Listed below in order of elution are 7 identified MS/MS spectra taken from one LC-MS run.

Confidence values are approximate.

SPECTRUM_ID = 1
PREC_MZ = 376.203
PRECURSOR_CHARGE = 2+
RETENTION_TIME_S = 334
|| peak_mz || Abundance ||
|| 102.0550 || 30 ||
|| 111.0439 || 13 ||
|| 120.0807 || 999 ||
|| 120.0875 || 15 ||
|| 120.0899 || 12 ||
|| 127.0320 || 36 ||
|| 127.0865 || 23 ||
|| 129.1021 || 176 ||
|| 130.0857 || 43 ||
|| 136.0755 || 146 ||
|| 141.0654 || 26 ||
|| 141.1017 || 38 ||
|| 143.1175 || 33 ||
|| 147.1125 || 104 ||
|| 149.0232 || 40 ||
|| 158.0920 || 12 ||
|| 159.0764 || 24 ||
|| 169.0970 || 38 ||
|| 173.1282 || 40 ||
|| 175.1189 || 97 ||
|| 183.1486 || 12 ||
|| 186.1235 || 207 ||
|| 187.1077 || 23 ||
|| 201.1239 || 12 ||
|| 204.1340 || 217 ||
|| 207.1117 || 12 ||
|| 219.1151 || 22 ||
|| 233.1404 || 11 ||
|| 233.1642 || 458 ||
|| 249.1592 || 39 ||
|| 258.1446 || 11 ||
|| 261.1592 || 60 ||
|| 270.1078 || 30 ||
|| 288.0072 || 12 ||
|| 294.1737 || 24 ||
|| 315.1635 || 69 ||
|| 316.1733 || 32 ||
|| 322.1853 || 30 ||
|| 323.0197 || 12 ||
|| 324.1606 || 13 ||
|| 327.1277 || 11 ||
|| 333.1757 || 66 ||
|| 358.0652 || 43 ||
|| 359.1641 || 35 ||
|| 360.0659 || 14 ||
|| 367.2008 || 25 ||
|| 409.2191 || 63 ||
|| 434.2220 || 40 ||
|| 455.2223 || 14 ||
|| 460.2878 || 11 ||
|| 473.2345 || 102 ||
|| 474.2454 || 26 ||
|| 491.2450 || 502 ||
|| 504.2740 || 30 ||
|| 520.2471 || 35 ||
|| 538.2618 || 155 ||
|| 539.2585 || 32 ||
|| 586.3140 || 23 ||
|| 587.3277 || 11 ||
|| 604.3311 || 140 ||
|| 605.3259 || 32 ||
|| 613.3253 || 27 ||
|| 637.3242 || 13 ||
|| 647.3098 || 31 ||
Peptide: FLGTEGK
Posterior probability: 0.99
Modified residues: none; Protein's organism: Dictyostelium discoideum
Labelled peaks: imm. E at 102.06 | imm. F at 120.08 | y1-H2O at 129.10 | y1-NH3 at 130.09 | GT-H2O internal at 141.07 | y1 at 147.11 | GT internal at 159.08 | y2-H2O at 186.12 | y2-NH3 at 187.11 | y2 at 204.13 | a2 at 233.16 | b2 at 261.16 | y3-H2O at 315.16 | y3 at 333.18 | precursor-H2O++ at 367.20 | y4 at 434.22 | y5-H2O at 473.23 | y5 at 491.25 | y6-H2O at 586.31 | y6 at 604.33

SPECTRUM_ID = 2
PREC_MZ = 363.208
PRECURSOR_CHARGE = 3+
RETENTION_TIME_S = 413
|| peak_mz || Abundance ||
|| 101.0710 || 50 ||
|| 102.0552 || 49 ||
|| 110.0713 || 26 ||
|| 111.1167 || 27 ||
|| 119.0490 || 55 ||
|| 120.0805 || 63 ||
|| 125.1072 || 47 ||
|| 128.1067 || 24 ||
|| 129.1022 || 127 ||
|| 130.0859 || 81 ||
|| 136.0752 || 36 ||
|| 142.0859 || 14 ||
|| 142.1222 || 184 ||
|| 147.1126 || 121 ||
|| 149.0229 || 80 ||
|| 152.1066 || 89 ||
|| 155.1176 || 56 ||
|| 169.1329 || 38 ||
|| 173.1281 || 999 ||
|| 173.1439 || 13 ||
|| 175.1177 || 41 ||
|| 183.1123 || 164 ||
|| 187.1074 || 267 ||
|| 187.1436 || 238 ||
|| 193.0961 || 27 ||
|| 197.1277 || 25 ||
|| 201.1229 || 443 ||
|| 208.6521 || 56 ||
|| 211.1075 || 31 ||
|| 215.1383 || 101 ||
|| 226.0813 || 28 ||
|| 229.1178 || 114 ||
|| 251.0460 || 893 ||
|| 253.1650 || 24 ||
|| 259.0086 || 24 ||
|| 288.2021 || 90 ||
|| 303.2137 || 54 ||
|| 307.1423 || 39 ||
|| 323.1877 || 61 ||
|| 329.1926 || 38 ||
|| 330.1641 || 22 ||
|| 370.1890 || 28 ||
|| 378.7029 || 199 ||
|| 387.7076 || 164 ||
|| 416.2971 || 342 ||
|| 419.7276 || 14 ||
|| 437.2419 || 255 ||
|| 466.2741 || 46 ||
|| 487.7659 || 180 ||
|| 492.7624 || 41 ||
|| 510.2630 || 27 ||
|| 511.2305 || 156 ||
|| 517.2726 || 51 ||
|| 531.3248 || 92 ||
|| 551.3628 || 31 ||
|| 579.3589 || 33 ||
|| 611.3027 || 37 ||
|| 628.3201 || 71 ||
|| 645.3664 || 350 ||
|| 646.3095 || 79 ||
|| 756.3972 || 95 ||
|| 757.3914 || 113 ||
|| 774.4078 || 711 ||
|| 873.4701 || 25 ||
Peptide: LTVENDLRK
Posterior probability: 0.99
Modified residues: none; Protein's organism: Dictyostelium discoideum
Labelled peaks: imm. E at 102.06 | y1-H2O at 129.10 | y1-NH3 at 130.09 | y1 at 147.11 | TV-CO internal at 173.13 | TV-H2O internal at 183.11 | a2 at 187.14 | b2-H2O at 197.13 | TV internal at 201.12 | y3++ at 208.65 | VE-H2O internal at 211.11 | b2 at 215.14 | VE internal at 229.12 | y2 at 303.21 | y5++ at 323.19 | TVE internal at 330.16 | y6-H2O++ at 378.70 | y6++ at 387.71 | y3 at 416.30 | y7++ at 437.24 | y8++ at 487.77 | y4 at 531.32 | y5 at 645.37 | y6-H2O at 756.40 | y6 at 774.41 | y7 at 873.47

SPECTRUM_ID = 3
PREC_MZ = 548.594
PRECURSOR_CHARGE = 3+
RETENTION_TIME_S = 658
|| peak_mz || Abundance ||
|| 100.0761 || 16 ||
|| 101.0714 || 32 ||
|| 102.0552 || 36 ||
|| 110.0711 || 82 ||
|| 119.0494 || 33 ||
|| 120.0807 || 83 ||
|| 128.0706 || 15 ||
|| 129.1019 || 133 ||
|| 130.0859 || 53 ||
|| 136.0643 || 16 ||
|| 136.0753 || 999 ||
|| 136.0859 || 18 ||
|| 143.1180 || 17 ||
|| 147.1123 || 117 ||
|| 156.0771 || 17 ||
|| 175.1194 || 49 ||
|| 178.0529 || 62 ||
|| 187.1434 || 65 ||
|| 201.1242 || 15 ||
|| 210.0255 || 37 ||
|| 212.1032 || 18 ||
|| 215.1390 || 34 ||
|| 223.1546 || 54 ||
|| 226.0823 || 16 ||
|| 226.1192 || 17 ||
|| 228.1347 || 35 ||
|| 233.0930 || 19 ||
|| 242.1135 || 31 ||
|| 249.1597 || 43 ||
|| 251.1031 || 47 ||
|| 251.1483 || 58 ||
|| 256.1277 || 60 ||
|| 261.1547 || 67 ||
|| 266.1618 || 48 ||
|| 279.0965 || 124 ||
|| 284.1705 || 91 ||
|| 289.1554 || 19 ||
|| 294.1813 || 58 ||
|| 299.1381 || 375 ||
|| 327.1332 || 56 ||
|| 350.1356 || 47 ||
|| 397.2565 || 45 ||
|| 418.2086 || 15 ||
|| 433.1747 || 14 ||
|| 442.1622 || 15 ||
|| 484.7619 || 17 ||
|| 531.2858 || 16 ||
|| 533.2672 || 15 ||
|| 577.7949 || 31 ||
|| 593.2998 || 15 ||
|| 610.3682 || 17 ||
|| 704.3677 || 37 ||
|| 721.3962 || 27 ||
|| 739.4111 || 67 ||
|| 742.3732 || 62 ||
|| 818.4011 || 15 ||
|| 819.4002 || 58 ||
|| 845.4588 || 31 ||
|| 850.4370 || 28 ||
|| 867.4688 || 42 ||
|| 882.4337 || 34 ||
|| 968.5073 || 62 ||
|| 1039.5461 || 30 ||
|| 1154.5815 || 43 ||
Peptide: YYYDATQENVLHK
Posterior probability: 0.99
Modified residues: none; Protein's organism: Dictyostelium discoideum
Labelled peaks: imm. Q at 101.07 | imm. E at 102.06 | imm. H at 110.07 | y1-H2O at 129.10 | y1-NH3 at 130.09 | imm. Y at 136.08 | y1 at 147.11 | LH-CO internal at 223.15 | YD-CO internal at 251.10 | LH internal at 251.15 | y2-H2O at 266.16 | YD internal at 279.10 | y2 at 284.17 | a2 at 299.14 | b2 at 327.13 | YDA internal at 350.14 | y3 at 397.26 | YYD internal at 442.16 | y8++ at 484.76 | y10++ at 577.79 | y5 at 610.37 | y6-H2O at 721.40 | y6 at 739.41 | y7-NH3 at 850.44 | y7 at 867.47 | y8 at 968.51 | y9 at 1039.55 | y10 at 1154.58

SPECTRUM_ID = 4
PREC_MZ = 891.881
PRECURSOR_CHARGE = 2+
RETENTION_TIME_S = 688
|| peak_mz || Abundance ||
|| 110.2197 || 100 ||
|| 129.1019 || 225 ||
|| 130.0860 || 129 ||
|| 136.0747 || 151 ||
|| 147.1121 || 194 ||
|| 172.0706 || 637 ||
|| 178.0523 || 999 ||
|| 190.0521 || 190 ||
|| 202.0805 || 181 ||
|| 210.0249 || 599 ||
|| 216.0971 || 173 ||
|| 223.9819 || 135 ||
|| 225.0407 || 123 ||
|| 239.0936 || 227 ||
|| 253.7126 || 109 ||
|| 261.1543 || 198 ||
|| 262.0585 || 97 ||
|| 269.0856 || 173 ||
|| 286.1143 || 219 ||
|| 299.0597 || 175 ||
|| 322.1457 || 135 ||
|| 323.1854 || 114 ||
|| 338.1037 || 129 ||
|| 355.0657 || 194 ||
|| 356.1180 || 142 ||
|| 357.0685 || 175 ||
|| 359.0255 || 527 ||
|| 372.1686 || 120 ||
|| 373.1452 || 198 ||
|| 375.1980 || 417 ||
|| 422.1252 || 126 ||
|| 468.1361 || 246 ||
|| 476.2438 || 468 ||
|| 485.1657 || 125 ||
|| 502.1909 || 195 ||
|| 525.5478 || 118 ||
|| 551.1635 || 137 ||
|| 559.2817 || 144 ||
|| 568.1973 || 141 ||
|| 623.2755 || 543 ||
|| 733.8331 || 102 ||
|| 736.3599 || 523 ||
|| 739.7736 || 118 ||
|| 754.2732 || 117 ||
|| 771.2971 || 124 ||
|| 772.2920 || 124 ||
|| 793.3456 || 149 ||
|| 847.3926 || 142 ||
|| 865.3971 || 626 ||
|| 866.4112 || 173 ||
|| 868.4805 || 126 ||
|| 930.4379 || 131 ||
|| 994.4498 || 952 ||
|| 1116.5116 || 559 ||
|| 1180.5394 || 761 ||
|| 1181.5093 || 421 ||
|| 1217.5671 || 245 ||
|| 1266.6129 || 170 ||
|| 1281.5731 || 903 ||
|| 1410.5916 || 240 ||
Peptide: GNNSETWEELM[Oxidation]TNNK
Posterior probability: 0.99
Modified residues: oxidation on M11; Protein's organism: Dictyostelium discoideum
Labelled peaks: y1-H2O at 129.10 | y1-NH3 at 130.09 | y1 at 147.11 | b2 at 172.07 | NS internal at 202.08 | TN internal at 216.10 | y2 at 261.15 | b3-NH3 at 269.09 | b3 at 286.11 | b4-NH3 at 356.12 | b4 at 373.15 | y3 at 375.20 | y4 at 476.24 | b5-NH3 at 485.17 | b5 at 502.19 | y5-CH4SO at 559.28 | y5 at 623.28 | y6 at 736.36 | b7-H2O at 771.30 | b7-NH3 at 772.29 | y7-H2O at 847.39 | y7 at 865.40 | y8 at 994.45 | y9 at 1180.54 | y10-CH4SO at 1217.57 | y10 at 1281.57

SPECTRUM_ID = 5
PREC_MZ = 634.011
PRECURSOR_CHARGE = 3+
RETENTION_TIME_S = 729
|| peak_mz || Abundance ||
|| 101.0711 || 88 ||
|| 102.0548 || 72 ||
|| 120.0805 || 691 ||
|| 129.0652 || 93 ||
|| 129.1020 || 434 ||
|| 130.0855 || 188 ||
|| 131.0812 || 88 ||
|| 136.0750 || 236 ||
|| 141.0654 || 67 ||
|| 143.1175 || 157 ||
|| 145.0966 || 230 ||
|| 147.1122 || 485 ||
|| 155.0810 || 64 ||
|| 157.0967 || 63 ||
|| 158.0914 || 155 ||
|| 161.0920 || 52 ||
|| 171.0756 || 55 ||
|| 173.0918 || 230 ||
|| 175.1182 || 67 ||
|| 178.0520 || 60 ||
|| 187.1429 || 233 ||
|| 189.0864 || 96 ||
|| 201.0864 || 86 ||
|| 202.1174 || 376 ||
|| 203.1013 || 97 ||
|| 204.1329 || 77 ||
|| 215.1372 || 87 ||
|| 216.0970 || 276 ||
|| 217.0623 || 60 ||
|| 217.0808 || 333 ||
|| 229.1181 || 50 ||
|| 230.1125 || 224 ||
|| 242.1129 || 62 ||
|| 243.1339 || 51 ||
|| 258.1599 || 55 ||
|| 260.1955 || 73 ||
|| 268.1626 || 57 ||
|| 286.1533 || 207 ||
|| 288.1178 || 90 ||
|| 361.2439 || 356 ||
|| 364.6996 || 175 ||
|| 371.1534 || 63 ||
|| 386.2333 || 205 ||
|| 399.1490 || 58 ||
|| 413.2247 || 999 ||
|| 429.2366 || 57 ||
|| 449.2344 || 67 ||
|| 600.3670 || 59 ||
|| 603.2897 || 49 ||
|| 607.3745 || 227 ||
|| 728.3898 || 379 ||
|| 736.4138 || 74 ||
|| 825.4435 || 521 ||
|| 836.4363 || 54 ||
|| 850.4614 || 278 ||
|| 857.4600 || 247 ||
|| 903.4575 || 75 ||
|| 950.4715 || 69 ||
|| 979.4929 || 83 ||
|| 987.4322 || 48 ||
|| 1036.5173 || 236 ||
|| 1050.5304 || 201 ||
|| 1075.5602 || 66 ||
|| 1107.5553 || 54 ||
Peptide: KITSGLQEFAPPSSAPAAK
Posterior probability: 0.90
Modified residues: none; Protein's organism: Dictyostelium discoideum
Labelled peaks: imm. Q at 101.07 | imm. E at 102.05 | imm. F at 120.08 | y1-H2O at 129.10 | y1-NH3 at 130.09 | y3++ at 145.10 | y1 at 147.11 | y8++ at 364.70 | y4 at 386.23 | y9++ at 413.22 | b8++ at 429.24 | b6 at 600.37 | y8 at 728.39 | y9 at 825.44 | b8 at 857.46 | b10 at 1075.56

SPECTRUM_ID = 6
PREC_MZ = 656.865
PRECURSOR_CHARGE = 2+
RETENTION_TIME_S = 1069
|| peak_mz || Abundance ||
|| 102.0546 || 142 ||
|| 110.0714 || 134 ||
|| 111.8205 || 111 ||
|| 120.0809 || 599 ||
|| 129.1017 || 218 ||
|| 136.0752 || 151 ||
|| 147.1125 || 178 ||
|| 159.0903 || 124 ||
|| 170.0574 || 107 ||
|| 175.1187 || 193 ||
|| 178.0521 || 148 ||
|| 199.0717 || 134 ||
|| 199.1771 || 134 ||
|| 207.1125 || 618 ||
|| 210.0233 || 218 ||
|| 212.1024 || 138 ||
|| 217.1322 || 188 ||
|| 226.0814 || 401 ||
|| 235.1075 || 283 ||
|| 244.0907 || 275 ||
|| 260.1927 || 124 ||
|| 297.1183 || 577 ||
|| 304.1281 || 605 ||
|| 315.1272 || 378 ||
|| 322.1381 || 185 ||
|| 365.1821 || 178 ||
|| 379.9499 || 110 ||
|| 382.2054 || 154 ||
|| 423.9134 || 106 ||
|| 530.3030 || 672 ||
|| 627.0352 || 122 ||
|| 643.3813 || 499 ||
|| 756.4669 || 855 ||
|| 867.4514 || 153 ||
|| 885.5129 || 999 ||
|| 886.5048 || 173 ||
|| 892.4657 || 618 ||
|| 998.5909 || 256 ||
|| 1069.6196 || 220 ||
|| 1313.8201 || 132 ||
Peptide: ENALELLNVAAR
Posterior probability: 0.99
Modified residues: none; Protein's organism: Dictyostelium discoideum
Labelled peaks: a1 at 102.05 | y1 at 175.12 | b2-H2O at 226.08 | b2 at 244.09 | b3-H2O at 297.12 | b3 at 315.13 | y5 at 530.30 | y6 at 643.38 | y7 at 756.47 | y8 at 885.51 | y9 at 998.59 | y10 at 1069.62

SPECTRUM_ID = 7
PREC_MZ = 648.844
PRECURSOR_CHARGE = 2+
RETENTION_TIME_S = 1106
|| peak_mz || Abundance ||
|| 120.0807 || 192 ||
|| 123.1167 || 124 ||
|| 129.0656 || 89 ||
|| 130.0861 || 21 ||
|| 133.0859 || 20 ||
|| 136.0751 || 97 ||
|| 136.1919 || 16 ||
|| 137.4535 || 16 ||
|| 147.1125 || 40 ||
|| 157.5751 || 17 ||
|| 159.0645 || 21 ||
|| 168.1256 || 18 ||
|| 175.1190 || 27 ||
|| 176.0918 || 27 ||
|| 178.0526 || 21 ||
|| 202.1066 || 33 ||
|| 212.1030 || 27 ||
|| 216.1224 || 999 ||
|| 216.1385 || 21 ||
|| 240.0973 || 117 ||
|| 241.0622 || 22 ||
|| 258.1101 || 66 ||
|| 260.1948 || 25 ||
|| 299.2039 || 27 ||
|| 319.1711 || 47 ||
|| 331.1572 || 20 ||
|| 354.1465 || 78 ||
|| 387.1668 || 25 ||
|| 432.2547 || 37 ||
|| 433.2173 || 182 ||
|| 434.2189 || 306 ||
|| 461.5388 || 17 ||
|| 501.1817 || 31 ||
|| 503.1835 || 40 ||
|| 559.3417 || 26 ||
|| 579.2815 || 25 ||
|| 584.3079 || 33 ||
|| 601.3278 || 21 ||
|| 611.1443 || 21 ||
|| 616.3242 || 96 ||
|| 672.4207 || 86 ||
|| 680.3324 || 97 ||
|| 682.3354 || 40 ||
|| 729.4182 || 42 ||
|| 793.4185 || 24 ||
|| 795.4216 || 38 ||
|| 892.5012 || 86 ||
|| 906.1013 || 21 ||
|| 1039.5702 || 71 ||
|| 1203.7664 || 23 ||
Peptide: EQFGYLAEVLK
Posterior probability: 0.99
Modified residues: none; Protein's organism: Dictyostelium discoideum
Labelled peaks: imm. F at 120.08 | y1-NH3 at 130.09 | imm. Y at 136.08 | y1 at 147.11 | b2-H2O at 240.10 | b2 at 258.11 | y2 at 260.19 | b3-H2O at 387.17 | y5 at 559.34 | y10++ at 584.31 | y6 at 672.42 | y8 at 892.50 | y9 at 1039.57

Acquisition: Species in the dataset: Dictyostelium discoideum and Salmonella enterica subsp. enterica serovar Typhimurium str. 14028S. Experimental condition: fraction: gel slice 1. Digestion enzyme: trypsin. Run on Q Exactive, fragmented with HCD.